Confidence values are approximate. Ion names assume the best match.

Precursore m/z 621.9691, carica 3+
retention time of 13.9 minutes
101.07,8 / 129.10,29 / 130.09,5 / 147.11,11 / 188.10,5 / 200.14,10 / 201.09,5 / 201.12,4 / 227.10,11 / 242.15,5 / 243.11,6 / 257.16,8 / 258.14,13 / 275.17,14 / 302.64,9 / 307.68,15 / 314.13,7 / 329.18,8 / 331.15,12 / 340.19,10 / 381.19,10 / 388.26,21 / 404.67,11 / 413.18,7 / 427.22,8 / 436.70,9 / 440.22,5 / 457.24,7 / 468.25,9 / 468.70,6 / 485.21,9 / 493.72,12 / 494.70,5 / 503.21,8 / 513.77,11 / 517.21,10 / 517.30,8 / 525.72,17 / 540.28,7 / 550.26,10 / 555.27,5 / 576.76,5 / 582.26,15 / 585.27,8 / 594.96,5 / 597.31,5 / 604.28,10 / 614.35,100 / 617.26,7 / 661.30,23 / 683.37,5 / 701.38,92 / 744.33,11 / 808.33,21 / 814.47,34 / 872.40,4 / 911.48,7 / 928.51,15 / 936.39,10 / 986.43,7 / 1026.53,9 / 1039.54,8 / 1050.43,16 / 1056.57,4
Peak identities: 147.11 y(1) +K, 275.17 y(2) +Q, 388.26 y(3) +L, 517.30 y(4) +E, 614.35 y(5) +P, 307.68 y(5)²⁺, 701.38 y(6) +S, 814.47 y(7) +L, 928.51 y(8) +N, 1056.57 y(9) +Q, 200.14 b(2) +KA, 329.18 b(3) +E, 457.24 b(4) +Q, 604.28 b(5) +M(+15.99), 302.64 b(5)²⁺, 661.30 b(6) +G, 331.15 b(6)²⁺, 808.33 b(7) +M(+15.99), 404.67 b(7)²⁺, 936.39 b(8) +Q, 468.70 b(8)²⁺, 1050.43 b(9) +N, 525.72 b(9)²⁺, 582.26 b(10)²⁺ +L, 129.10 y(1)-H2O, 130.09 y(1)-NH3, 257.16 y(2)-H2O, 258.14 y(2)-NH3, 683.37 y(6)-H2O, 911.48 y(8)-NH3, 1039.54 y(9)-NH3, 440.22 b(4)-NH3, 540.28 b(5)-CH4SO, 744.33 b(7)-CH4SO, 872.40 b(8)-CH4SO, 517.21 b(9)-NH3²⁺, 617.26 b(11)-NH3²⁺, 201.09 internal-AE, 201.12 internal-LS, 227.10 internal-PE, 242.15 internal-LQ, 243.11 internal-QN, 314.13 internal-SPE, 340.19 internal-PEL, 427.22 internal-LSPE, 101.07 Imm-Q
Proposed peptide: KAEQM(+15.99)GM(+15.99)QNLSPELQK
Estimated probability: 0.99
Lower-ranked matches: none
PTMs: oxidation on M5 and oxidation on M7 | Precursor error: -0.6 ppm | Backbone bonds with an ion: 14 of 15 | From protein: Sec-independent protein translocase protein TatB (tatB, P57063) | Position in protein: 65-80 | Order not fixed by the main ion series: K1-A2

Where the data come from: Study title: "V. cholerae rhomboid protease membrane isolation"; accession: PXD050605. Taxonomy: Vibrio cholerae O1 biovar El Tor str. N16961. Sample details: strain: N16961; material: membrane fraction; fraction: gel band 10. The enzyme used for digestion was trypsin. Acquisition instrument: Orbitrap Fusion Lumos.